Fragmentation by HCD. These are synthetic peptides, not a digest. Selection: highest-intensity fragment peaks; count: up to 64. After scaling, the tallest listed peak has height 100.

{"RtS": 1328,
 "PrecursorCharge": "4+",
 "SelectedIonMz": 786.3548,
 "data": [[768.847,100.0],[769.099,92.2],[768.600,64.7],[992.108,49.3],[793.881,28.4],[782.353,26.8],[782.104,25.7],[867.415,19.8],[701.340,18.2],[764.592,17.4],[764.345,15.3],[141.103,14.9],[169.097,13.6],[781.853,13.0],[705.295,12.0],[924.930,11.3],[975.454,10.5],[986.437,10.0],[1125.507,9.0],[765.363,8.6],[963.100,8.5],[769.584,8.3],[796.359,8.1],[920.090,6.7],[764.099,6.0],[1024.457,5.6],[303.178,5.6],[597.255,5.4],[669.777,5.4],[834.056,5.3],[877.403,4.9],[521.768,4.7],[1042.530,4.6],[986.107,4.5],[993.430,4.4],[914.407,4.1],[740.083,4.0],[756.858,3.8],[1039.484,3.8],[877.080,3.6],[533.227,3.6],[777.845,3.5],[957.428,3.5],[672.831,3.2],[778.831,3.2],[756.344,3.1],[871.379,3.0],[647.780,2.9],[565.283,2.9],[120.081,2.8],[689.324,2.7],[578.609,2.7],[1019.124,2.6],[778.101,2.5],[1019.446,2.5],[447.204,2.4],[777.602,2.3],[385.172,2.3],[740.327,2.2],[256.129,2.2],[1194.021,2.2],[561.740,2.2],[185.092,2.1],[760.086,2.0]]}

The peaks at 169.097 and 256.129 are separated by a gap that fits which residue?
Observed difference: 87.032. Matching residue: serine (S). Residue mass: 87.032.

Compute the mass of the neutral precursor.
The expression (m/z − 1.00728) × 4 evaluates to 3141.390 Da.

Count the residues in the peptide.
28 residues in total.

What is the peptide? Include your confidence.
APSEEELHGDQTDFGQGSQSPQKQEEQR (confident, 99%)

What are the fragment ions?
120.081 -> imm(F), 141.103 -> a2, 169.097 -> b2, 185.092 -> PS internal, 256.129 -> b3, 303.178 -> y2, 385.172 -> b4, 447.204 -> b8(2+), 521.768 -> y8(2+), 533.227 -> b10(2+), 565.283 -> y9(2+), 578.609 -> y15(3+), 597.255 -> b11(2+), 647.780 -> b12(2+), 672.831 -> y11(2+), 689.324 -> y5, 701.340 -> y12(2+), 705.295 -> b13(2+), 756.344 -> b7, 756.858 -> y13-NH3(2+), 765.363 -> y13(2+), 768.600 -> y27(4+), 768.847 -> y27(4+) iso1, 769.099 -> y27(4+) iso2, 778.831 -> b14(2+), 781.853 -> p-H2O(4+), 782.104 -> p-NH3(4+), 782.353 -> p-NH3(4+) iso1, 793.881 -> y14(2+), 796.359 -> y21(3+), 834.056 -> y22(3+), 867.415 -> y15(2+), 871.379 -> b16(2+), 920.090 -> y24(3+), 924.930 -> y16(2+), 963.100 -> y25(3+), 975.454 -> y17(2+), 992.108 -> y26(3+), 1024.457 -> y27(3+), 1039.484 -> y18(2+), 1042.530 -> y8, 1125.507 -> y20(2+)